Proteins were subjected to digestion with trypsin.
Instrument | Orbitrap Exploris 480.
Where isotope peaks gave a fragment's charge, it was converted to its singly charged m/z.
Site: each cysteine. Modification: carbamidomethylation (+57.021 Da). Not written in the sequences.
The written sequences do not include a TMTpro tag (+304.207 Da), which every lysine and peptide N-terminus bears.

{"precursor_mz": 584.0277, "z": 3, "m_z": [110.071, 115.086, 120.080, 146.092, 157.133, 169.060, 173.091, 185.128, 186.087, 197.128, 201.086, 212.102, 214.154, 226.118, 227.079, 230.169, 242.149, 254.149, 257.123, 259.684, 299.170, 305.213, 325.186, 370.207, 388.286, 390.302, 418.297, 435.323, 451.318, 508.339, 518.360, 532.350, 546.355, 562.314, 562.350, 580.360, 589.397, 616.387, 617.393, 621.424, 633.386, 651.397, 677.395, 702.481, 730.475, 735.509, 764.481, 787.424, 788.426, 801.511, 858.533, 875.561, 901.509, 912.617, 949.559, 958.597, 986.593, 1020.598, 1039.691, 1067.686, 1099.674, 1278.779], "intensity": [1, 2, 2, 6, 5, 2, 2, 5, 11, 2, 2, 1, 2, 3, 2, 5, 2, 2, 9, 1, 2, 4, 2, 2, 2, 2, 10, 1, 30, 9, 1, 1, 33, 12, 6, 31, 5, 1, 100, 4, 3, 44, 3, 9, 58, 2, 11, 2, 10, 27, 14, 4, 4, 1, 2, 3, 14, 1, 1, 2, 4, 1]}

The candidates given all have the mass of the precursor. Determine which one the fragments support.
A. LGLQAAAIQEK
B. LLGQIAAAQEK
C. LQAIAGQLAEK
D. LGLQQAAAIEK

LQAIAGQLAEK, candidate C. Matching the b and y ions to the spectrum gives 4 for A, 3 for B, 14 for C and 5 for D.

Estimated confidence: high
Matched peaks: 157.133 internal-AI-28; 173.091 internal-AE-28; 185.128 internal-AI; 186.087 internal-GQ; 201.086 internal-AE; 214.154 internal-QL-28; 242.149 internal-QL; 257.123 internal-AGQ; 299.170 internal-GQL; 305.213 whole tag; 370.207 internal-IAGQ; 390.302 a1; 418.297 b1; 451.318 y1; 518.360 a2; 546.355 b2; 562.350 y2-18; 580.360 y2; 589.397 a3; 617.393 b3; 633.386 y3-18; 651.397 y3; 702.481 a4; 730.475 b4; 764.481 y4; 801.511 b5; 858.533 b6; 949.559 y6; 958.597 a7; 986.593 b7; 1020.598 y7; 1099.674 b8